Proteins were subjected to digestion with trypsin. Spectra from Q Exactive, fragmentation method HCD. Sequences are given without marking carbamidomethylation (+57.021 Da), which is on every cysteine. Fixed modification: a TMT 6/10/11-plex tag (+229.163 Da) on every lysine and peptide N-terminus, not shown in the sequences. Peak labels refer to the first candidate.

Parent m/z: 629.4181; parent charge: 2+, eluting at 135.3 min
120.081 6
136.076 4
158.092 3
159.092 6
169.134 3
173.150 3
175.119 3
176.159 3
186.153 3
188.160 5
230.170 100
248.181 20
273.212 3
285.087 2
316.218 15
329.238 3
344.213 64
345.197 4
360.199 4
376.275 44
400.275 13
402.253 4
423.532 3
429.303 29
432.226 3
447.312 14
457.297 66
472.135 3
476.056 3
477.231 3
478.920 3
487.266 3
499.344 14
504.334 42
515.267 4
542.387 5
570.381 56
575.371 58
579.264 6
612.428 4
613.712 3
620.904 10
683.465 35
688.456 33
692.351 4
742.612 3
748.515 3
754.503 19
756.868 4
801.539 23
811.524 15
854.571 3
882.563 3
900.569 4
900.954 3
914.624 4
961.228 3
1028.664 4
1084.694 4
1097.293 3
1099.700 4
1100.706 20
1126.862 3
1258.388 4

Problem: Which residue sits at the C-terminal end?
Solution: It is lysine (K).

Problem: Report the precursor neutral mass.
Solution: The neutral mass is 1256.822 Da, from (m/z − 1.00728) × 2.

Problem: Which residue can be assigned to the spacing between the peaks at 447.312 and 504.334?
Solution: The spacing of 57.022 matches glycine (G), whose residue mass is 57.021.

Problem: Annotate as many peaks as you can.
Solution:
mz,ion
376.275,y1 +K
447.312,y2 +A
504.334,y3 +G
575.371,y4 +A
688.456,y5 +L
801.539,y6 +L
914.624,y7 +L
344.213,b1 +N
457.297,b2 +L
570.381,b3 +L
683.465,b4 +L
754.503,b5 +A
811.524,b6 +G
882.563,b7 +A
316.218,a1
429.303,a2
542.387,a3
854.571,a7
620.904,p-17^2
230.170,tag ion

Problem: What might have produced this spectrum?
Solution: NLLLAGAK - confident

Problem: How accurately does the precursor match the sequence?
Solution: Referenced to the computed m/z of 629.4184, the error is -0.4 ppm.

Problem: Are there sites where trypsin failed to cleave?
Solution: None present.

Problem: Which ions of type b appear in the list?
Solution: b1, b2, b3, b4, b5, b6 and b7.

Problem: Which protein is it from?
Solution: Rabankyrin-5 (ANKFY1, Q9P2R3), residues 924 to 931.